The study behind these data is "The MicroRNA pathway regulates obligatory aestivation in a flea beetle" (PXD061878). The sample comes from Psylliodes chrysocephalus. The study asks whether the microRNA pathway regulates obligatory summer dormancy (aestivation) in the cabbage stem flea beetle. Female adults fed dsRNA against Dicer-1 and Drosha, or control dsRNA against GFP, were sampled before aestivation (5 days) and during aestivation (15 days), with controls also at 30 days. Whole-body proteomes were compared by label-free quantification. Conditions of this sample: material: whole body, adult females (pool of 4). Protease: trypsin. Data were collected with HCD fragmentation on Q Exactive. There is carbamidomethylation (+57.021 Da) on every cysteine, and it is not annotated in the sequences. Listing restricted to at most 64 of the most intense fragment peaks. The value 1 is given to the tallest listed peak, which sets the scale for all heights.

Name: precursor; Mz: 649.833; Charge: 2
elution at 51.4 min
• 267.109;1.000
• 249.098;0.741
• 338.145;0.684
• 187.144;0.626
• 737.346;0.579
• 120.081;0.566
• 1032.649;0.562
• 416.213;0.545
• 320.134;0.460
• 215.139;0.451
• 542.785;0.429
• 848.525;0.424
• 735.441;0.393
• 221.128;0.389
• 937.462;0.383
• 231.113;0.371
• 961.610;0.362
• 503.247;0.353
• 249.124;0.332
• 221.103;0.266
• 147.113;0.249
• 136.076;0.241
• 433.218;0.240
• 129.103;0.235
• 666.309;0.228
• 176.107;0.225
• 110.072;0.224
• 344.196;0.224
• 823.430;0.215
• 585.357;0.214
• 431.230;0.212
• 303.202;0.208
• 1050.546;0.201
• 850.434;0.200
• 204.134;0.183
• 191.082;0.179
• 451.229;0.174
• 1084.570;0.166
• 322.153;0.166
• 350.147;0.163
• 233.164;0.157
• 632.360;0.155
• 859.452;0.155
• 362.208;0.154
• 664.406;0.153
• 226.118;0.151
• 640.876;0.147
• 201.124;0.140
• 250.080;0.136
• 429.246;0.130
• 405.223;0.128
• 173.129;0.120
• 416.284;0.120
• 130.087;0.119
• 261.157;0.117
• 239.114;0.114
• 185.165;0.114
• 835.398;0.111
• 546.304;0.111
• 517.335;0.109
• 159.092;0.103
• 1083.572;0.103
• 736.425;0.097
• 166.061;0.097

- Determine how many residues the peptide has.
  Peptide length = 12 residues.

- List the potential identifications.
  FTLSIAYSPDGK (prob. 0.99)

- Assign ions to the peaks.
  120.081 → imm. F
129.103 → y1-H2O
130.087 → y1-NH3
136.076 → imm. Y
147.113 → y1
204.134 → y2
221.128 → a2
231.113 → b2-H2O
249.124 → b2
344.196 → b3-H2O
362.208 → b3
416.213 → y4
431.230 → b4-H2O
503.247 → y5
666.309 → y6
737.346 → y7
850.434 → y8
937.462 → y9
1050.546 → y10

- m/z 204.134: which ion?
  Ion y2 is the peak at m/z 204.134: the last 2 residues (GK), charge 1+.

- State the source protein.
  WD repeat-containing protein 61 (PSYICH_LOCUS14868, A0A9P0DDE3), residues 171 to 182.

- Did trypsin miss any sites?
  Zero missed sites.